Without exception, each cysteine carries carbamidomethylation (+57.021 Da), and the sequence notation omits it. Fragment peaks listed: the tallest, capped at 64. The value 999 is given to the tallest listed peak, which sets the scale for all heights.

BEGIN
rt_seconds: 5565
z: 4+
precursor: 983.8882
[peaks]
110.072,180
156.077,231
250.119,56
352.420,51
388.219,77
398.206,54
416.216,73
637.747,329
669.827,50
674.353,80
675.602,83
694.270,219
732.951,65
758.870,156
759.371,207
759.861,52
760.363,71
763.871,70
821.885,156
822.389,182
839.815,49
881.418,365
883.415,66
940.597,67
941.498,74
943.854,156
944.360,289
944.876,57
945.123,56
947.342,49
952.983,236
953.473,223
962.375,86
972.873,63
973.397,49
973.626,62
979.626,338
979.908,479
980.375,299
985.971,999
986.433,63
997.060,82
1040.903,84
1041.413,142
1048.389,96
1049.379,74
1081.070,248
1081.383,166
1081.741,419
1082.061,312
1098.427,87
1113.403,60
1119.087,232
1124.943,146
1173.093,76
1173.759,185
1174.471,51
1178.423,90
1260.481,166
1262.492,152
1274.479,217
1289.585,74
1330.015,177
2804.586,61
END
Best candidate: TGSGLYLGHCELCECN[+0.9840]GHSDLCHPETGACSQCQH [90%]
Mods: deamidation on N16
Elemental formula: C155H234N50O59S6
Monoisotopic mass: 3931.5171 Da
Precursor error: +1.7 ppm
Explained intensity: 35%
From protein: Basement membrane-specific heparan sulfate proteoglycan core protein (HSPG2, P98160)
Protein's organism: Homo sapiens
Observed mass: 3931.524 Da
Stretches of unproven order: T1-G2, S3-L5, Y6-L7, G8-E14, G17-H18, S19-D20, L21-H23, P24-E25, G27-Q33
Assigned peaks:
979.626,p-NH3⁴⁺
637.747,y(11)²⁺
944.360,y(32)⁴⁺
1081.070,y(27)³⁺
156.077,y(1)
694.270,y(18)³⁺
1274.479,y(11)
110.072,immonium H
1330.015,b(23)²⁺
943.854,y(16)²⁺
1124.943,b(20)²⁺
1041.413,y(18)²⁺ 13C
1048.389,y(9)
1178.423,y(20)²⁺
1098.427,y(19)²⁺
962.375,b(25)³⁺
1040.903,y(18)²⁺
674.353,b(7)-H2O
388.219,a(5)
1173.093,y(29)³⁺
416.216,b(5)
398.206,b(5)-H2O
947.342,y(8)

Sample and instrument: Origin (species): Homo sapiens. Sample details: material: FFPE prostate tissue; extract: whole cell protein extract; method: super-SILAC spike-in, SAX fractionation, Q Exactive. Fragmented by HCD.